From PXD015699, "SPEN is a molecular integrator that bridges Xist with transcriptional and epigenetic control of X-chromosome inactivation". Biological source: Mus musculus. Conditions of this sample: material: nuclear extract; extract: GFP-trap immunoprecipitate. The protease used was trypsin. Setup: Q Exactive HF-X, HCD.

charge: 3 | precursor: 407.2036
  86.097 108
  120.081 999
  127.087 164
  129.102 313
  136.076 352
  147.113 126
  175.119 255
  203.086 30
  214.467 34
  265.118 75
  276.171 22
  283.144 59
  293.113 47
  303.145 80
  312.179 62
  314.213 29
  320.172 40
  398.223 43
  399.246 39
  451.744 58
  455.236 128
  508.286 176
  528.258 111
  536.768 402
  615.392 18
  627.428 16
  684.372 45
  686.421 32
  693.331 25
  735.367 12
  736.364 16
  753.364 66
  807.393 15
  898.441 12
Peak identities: y_1 at 175.119; y_2 at 312.179; y_6 at 753.364; y_7 2+ at 455.236; y_8 2+ at 536.768; b_5 at 693.331; y_8-NH3 2+ at 528.258; a_2 at 283.144; int. YR at 320.172; Imm-F at 120.081; Imm-Y at 136.076
Peptide: FYRPENTHR
Certainty: near certain, 99%
Calculated mass: 1218.5894 Da
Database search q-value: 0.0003
From protein: DNA (cytosine-5)-methyltransferase 1 (Dnmt1, P13864)
Position in protein: 1024-1032
Taxon: Mus musculus
Measured neutral mass: 1218.589 Da
Order not fixed by the main ion series: P4-E5, N6-T7